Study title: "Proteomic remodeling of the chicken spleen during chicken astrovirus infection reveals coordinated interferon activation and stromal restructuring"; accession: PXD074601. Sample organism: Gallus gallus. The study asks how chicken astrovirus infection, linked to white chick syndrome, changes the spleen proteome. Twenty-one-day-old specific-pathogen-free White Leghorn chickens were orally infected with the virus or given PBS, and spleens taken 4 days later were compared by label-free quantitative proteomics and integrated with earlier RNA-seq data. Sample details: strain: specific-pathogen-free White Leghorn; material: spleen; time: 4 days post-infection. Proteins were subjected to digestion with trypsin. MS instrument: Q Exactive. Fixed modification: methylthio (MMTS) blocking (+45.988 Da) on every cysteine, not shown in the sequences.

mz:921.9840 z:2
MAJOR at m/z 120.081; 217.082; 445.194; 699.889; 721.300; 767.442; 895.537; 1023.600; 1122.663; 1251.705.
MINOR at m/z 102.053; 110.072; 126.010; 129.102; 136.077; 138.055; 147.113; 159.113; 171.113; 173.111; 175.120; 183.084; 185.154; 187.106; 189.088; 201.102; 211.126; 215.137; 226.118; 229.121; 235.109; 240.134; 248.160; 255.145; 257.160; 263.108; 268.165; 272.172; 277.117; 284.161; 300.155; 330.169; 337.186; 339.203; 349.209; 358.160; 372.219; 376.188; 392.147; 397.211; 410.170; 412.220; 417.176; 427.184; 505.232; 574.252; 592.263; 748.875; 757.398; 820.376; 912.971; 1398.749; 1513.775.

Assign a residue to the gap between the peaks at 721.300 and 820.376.
The residue matching the gap of 99.076 is valine (V), residue mass 99.068.

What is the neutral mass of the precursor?
1841.953 Da; that is (m/z − 1.00728) times 2.

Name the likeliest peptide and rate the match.
SELDFEVQKPGLEVPR - 99%

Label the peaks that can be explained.
m/z 175.120: y1
m/z 272.172: y2
m/z 767.442: y7
m/z 895.537: y8
m/z 1023.600: y9
m/z 1122.663: y10
m/z 1251.705: y11
m/z 1398.749: y12
m/z 699.889: y12^2
m/z 1513.775: y13
m/z 757.398: y13^2
m/z 217.082: b2
m/z 330.169: b3
m/z 445.194: b4
m/z 592.263: b5
m/z 721.300: b6
m/z 820.376: b7
m/z 255.145: y2-17
m/z 427.184: b4-18
m/z 574.252: b5-18
m/z 189.088: a2
m/z 912.971: precursor-18^2
m/z 171.113: internal GL
m/z 257.160: internal QK
m/z 268.165: internal PGL
m/z 277.117: internal FE
m/z 300.155: internal GLE
m/z 358.160: internal ELD
m/z 376.188: internal LDF
m/z 392.147: internal DFE
m/z 397.211: internal PGLE
m/z 505.232: internal ELDF
m/z 120.081: Imm-F

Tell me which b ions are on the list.
b2, b3, b4, b5, b6 and b7.

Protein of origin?
WD repeat-containing protein 44 (WDR44, A0A8V0YV63), residues 337 to 352.

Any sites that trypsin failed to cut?
Count: 0.

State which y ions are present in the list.
y1, y2, y7, y8, y9, y10, y11, y12 and y13.